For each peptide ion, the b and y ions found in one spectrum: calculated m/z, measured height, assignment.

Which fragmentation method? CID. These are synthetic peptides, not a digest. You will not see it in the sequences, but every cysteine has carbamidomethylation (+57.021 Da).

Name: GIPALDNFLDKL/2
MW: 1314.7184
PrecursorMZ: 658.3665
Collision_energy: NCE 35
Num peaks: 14
260.20 1 y2
339.20 1 b4
375.22 1 y3
452.29 3 b5
573.31 100 y10++
592.82 4 b11++
635.38 2 y5
749.42 2 y6
864.45 3 y7
941.51 2 b9
977.53 2 y8
1056.54 3 b10
1145.62 3 y10
1184.63 1 b11

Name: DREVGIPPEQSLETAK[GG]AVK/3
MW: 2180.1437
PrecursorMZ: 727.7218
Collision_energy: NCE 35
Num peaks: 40
246.18 1 y2
272.14 1 b2
317.22 3 y3
384.21 2 b7++
401.18 1 b3
432.73 1 b8++
487.29 1 y8++
497.25 1 b9++
500.25 4 b4
530.80 2 y9++
557.27 4 b5
559.36 8 y4
561.28 3 b10++
594.83 3 y10++
604.80 7 b11++
630.39 8 y5
659.35 4 y11++
661.34 7 b12++
670.35 100 b6
707.88 3 y12++
756.41 72 y13++
767.40 3 b7
776.39 4 b14++
811.90 3 b15++
812.95 6 y14++
841.46 3 y15++
860.48 20 y7
864.46 3 b8
932.97 3 b16++
955.52 2 y17++
968.49 5 b17++
973.57 6 y8
993.50 5 b9
1018.03 10 b18++
1033.57 1 y18++
1060.60 7 y9
1121.56 3 b10
1188.66 2 y10
1208.59 2 b11
1414.75 1 y12

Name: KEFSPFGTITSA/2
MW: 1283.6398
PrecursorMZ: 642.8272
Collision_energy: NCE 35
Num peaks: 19
258.14 4 b2
278.13 29 y3
391.22 14 y4
405.21 20 b3
447.72 2 b8++
492.27 77 y5
504.26 7 b9++
549.29 15 y6
554.79 55 b10++
589.30 100 b5
598.30 65 b11++
696.36 6 y7
736.37 33 b6
793.39 94 b7
880.44 29 y9
894.44 49 b8
1007.52 99 b9
1027.51 5 y10
1108.57 60 b10

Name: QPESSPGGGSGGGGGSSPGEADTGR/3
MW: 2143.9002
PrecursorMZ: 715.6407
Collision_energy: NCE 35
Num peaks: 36
333.19 5 y3
401.69 41 y8++
442.19 3 b4
445.20 16 y9++
448.22 7 y4
488.72 2 y10++
517.23 5 y11++
519.25 22 y5
529.23 16 b5
545.74 5 y12++
574.25 5 y13++
602.76 5 y14++
626.28 3 b6
631.27 5 y15++
648.29 5 y6
674.79 5 y16++
683.30 16 b7
705.32 10 y7
740.32 2 b8
797.34 9 b9
802.37 100 y8
808.85 21 y20++
852.36 3 y21++
884.37 3 b10
889.40 33 y9
895.88 2 y22++
941.40 5 b11
976.43 9 y10
998.42 2 b12
1033.45 5 y11
1055.44 5 b13
1090.48 2 y12
1112.46 5 b14
1169.48 3 b15
1256.51 7 b16
1343.55 14 b17

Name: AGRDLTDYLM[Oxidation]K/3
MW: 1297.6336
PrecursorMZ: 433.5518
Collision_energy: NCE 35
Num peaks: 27
129.07 3 b2
147.11 4 y1
200.60 6 b4++
204.12 1 y3++
257.14 7 b5++
285.17 36 b3
285.65 34 y4++
294.15 74 y2
307.67 50 b6++
343.16 39 y5++
365.18 68 b7++
393.69 23 y6++
400.19 15 b4
407.23 84 y3
446.71 24 b8++
450.23 2 y7++
503.25 8 b9++
507.74 2 y8++
513.28 34 b5
570.30 77 y4
576.77 14 b10++
585.79 4 y9++
614.33 44 b6
685.32 100 y5
729.35 22 b7
786.37 10 y6
892.42 4 b8